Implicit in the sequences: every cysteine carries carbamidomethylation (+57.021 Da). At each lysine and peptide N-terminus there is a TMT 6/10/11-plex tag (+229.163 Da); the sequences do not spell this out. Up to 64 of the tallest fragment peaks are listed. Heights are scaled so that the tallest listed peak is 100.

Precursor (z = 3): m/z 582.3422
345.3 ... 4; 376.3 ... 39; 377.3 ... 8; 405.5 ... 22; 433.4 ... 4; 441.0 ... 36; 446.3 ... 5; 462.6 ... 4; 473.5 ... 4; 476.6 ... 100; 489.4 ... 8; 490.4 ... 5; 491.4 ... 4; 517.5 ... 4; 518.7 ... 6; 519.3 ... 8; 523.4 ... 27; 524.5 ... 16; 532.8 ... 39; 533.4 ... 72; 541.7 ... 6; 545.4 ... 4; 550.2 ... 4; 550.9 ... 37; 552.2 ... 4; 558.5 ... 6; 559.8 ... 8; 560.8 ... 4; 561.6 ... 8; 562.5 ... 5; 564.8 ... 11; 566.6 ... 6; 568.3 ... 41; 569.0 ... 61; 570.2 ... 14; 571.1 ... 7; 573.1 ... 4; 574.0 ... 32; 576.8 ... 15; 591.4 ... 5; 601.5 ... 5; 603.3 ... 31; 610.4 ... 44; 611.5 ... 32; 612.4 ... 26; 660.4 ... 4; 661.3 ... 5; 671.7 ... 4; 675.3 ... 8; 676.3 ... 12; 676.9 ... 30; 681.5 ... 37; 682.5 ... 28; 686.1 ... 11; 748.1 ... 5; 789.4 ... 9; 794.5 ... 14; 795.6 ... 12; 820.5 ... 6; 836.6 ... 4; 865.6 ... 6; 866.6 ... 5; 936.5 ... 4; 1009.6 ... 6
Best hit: NSIHQAALASFK
Confidence: 0.99
Monoisotopic mass: 1744.0037 Da | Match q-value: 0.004 | From protein: Ninein (NIN, Q8N4C6) | Organism: Homo sapiens
Labelled peaks: 476.6 b7^2; 610.4 y3; 568.3 b9^2; 532.8 y8^2 or b8^2; 376.3 y1; 681.5 y4 or b4; 441.0 b6^2; 523.4 y2; 405.5 b5^2; 576.8 p-H2O^3; 794.5 y5; 377.3 y1 M+1; 865.6 y6; 601.5 y9^2; 936.5 y7

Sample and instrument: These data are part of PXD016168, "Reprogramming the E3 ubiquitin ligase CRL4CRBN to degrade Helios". Source species: Homo sapiens. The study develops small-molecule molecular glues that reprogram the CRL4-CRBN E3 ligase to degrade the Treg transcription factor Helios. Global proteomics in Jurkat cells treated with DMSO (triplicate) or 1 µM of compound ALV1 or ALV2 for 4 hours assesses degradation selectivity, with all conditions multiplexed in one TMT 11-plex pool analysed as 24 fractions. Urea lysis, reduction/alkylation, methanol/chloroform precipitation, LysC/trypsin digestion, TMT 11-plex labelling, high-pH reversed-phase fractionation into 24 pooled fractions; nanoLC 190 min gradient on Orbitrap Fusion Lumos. Sample conditions: run type: fraction series; strain: Jurkat; material: cells; health: T-cell acute lymphoblastic leukemia cell line; time: 4 hours; tmt channels: vehicle (DMSO) x3, ALV1 1 µM, ALV2 1 µM; fraction: 13. The sample was digested using trypsin. Spectra were recorded on Orbitrap Fusion Lumos using CID fragmentation. Low-resolution MS/MS; allow 0.5 m/z on fragment masses.